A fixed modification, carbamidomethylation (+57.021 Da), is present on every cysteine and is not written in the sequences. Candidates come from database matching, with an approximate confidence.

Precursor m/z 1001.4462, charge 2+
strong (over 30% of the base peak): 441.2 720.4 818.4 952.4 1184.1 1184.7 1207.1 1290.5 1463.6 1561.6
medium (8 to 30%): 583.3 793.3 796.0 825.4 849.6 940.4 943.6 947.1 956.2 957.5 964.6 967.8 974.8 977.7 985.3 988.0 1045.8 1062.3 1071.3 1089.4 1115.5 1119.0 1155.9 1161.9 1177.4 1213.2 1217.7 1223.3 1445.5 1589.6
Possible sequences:
#1 LAEVGIELDDEPS(ph)IPMGH 99%
Molecular formula: C83H133N20O33PS
Calculated mass: 2000.8802 Da
Precursor error: -1.2 ppm
Intensity explained: 59%
Protein match: Protein NRT1/ PTR FAMILY 6.3 (NPF6.3, Q05085)
Order taken from the database: L1-V4, G5-I6, P12-I14, P15-H18
Annotation:
y(4): 441.2
y(7): 818.4
y(8): 947.1
y(9): 1062.3
y(10): 1177.4
y(11): 1290.5
y(14): 1589.6
b(6): 583.3
b(8): 825.4
b(9): 940.4
b(11): 1184.7
b(14): 1561.6
y(7)-H3PO4: 720.4
b(14)-H3PO4: 1463.6
parent-H3PO4++: 952.4

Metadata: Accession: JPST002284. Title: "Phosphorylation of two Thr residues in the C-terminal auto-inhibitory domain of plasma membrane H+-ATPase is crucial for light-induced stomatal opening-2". Derived from Arabidopsis thaliana. Conditions of this sample: material: guard cell protoplasts; extract: phosphopeptide enrichment (HAMMOC titania). Digestion: trypsin. The spectra were recorded on LTQ Orbitrap. MS2 resolution: low (0.5 m/z tolerance).